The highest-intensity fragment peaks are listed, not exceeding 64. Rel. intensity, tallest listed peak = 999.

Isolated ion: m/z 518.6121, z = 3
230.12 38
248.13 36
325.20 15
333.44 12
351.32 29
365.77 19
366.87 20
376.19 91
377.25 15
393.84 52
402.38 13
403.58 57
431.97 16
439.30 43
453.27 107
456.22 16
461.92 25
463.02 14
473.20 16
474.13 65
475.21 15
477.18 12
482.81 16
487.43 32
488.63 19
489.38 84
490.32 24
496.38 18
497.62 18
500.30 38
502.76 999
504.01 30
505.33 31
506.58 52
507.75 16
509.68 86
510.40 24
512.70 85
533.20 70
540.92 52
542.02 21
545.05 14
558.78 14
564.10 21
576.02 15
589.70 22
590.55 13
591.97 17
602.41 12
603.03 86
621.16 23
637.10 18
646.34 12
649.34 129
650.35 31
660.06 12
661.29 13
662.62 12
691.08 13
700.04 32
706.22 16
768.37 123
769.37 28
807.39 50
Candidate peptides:
#1 [+229.1629]-EDFFHC[+57.0215]LK[+229.1629] | confident
Theoretical neutral mass: 1552.8114 Da
Share of listed intensity explained: 30%
Source protein: RING finger and CHY zinc finger domain-containing protein 1 (RCHY1, Q96PM5)
Location: 114-121
Species: Homo sapiens
Residues whose order the peaks leave open: E1-D2
Fragment ions: 376.19 (y1); 489.38 (y2); 649.34 (y3); 540.92 (y6(2+)); 474.13 (b2); 621.16 (b3); 768.37 (b4); 453.27 (b5(2+)); 533.20 (b6(2+)); 512.70 (p-18(3+)); 377.25 (y1+i); 475.21 (b2+i); 490.32 (y2+i); 650.35 (y3+i); 769.37 (b4+i)

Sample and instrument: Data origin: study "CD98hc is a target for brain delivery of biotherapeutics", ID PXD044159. Sample species: Homo sapiens. The study engineers an Fc-based transport vehicle binding CD98hc (SLC3A2) to carry antibodies across the blood-brain barrier, and characterises its kinetics and biodistribution in knock-in mice and cynomolgus monkeys. These runs are TMT-multiplexed proteomics of isolated brain vessels (capillaries), likely used to profile membrane transporter targets such as CD98hc at the blood-brain barrier. The runs are two TMT sets, each split into 8 high-pH fractions. The enzyme used for digestion was trypsin. The fragmentation method was CID, and the measurements were made on Orbitrap Fusion. MS2 resolution: low (0.5 m/z tolerance).